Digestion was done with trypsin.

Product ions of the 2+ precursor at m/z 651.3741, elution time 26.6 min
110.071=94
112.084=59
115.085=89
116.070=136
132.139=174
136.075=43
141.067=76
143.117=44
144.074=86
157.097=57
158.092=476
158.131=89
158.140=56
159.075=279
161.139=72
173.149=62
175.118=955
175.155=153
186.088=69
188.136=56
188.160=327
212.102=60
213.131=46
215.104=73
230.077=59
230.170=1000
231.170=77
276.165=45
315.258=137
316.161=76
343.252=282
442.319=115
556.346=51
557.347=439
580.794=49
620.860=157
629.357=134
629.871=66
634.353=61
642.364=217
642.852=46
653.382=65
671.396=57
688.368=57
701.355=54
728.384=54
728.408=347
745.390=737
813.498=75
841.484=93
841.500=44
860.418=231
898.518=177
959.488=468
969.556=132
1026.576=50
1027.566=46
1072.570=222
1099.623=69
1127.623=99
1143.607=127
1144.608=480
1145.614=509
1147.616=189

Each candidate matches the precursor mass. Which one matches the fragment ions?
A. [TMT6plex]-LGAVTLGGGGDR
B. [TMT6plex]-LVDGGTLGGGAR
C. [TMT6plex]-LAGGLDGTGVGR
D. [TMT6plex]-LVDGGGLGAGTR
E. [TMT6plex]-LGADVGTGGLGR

Which one? D, [TMT6plex]-LVDGGGLGAGTR. For the b and y ions, the match counts are 5 for A, 10 for B, 4 for C, 16 for D and 4 for E.

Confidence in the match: 0.99
Assigned peaks:
mz,ion
141.07,internal GT-H2O
158.09,y1-NH3
159.08,internal GT
175.12,y1
186.09,internal GAG
215.10,internal VD
230.08,internal DGG
230.17,whole tag
276.17,y2
315.26,a1
316.16,y3-NH3
343.25,b1
442.32,b2
557.35,b3
642.36,precursor-H2O^2
642.85,precursor-NH3^2
653.38,b5-H2O
671.40,b5
688.37,y8
728.41,b6
745.39,y9
813.50,a7
841.50,b7
860.42,y10
898.52,b8
959.49,y11
969.56,b9
1026.58,b10
1099.62,a11
1127.62,b11